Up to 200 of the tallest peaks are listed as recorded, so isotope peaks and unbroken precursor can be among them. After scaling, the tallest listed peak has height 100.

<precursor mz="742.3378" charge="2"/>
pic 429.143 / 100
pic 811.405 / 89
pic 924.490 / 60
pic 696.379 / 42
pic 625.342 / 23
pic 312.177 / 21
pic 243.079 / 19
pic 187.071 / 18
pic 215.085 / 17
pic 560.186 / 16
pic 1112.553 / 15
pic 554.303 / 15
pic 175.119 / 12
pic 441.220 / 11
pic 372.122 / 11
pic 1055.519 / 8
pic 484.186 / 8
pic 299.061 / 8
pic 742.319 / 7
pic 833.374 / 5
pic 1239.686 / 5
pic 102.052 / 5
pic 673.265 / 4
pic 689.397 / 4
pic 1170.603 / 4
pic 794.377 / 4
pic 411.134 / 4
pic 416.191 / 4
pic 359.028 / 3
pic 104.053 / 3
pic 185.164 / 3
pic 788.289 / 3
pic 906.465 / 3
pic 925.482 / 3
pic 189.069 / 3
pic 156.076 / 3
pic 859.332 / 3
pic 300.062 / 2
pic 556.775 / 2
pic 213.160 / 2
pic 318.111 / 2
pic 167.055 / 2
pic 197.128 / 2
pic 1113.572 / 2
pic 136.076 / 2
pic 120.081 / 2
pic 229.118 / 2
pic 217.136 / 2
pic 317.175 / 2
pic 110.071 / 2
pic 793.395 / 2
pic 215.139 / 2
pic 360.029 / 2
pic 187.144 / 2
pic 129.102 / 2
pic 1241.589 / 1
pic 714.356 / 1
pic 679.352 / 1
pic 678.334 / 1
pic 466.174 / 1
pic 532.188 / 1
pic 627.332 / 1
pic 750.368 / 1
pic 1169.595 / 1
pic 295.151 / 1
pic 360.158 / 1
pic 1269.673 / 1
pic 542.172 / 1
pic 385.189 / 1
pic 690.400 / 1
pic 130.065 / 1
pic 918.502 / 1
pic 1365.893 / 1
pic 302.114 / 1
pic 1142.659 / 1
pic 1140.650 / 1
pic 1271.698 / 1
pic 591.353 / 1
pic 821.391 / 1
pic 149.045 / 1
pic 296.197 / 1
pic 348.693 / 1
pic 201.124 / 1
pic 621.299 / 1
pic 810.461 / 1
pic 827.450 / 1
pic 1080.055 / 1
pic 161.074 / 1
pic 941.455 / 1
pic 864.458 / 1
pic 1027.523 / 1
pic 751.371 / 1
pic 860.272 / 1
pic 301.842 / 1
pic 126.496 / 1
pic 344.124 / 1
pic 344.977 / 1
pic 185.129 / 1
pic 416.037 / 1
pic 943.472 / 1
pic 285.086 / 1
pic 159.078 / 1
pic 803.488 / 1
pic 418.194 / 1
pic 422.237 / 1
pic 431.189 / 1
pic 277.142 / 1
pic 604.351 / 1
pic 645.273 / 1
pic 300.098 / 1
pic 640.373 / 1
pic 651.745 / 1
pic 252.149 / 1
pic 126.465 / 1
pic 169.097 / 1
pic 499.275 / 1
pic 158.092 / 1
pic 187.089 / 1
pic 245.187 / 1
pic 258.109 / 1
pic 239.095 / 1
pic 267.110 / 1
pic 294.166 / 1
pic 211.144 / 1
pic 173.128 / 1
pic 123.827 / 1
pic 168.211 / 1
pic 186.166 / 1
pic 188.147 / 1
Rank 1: C[Pyro-carbamidomethyl]VEGMIDAALEHR (75%) or something unlisted (25%)
Measured neutral mass: 1482.661 Da
Peaks accounted for: imm. M = 104.053, imm. H = 110.071, y1-NH3 = 158.092, internal EG-CO = 159.078, internal GM-CO = 161.074, y1 = 175.119, internal AL = 185.129, internal EG = 187.071, internal GM = 189.069, internal VE-CO = 201.124, a2 = 215.085, internal VE = 229.118, b2 = 243.079, internal DAA = 258.109, internal EH = 267.110, y2-H2O = 294.166, y2-NH3 = 295.151, y2 = 312.177, internal EGM = 318.111, a3 = 344.124, y6++ = 348.693, internal MID = 360.158, b3 = 372.122, b4-H2O = 411.134, b4 = 429.143, y3 = 441.220, a5 = 532.188, b5-H2O = 542.172, y4 = 554.303, y10++ = 556.775, b5 = 560.186, y11++ = 621.299, y5 = 625.342, a6 = 645.273, b6 = 673.265, y6-NH3 = 679.352, y6 = 696.379, b7 = 788.289, y7-H2O = 793.395, y7-NH3 = 794.377, y7 = 811.405, b8 = 859.332, y8 = 924.490, y9 = 1055.519, y10 = 1112.553, y11 = 1241.589

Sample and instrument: The sample analysed here came from Sordaria macrospora. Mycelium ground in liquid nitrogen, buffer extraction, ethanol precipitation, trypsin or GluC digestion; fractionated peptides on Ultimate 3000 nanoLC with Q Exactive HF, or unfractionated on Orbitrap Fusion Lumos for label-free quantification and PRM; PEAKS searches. Sample details: strain: R19027 (wild type); genotype: wild type; genome: PRJNA391581; material: mycelium; time: 7 days; medium: BMM liquid medium; method: trypsin digestion, pH 8. The sample was digested using trypsin.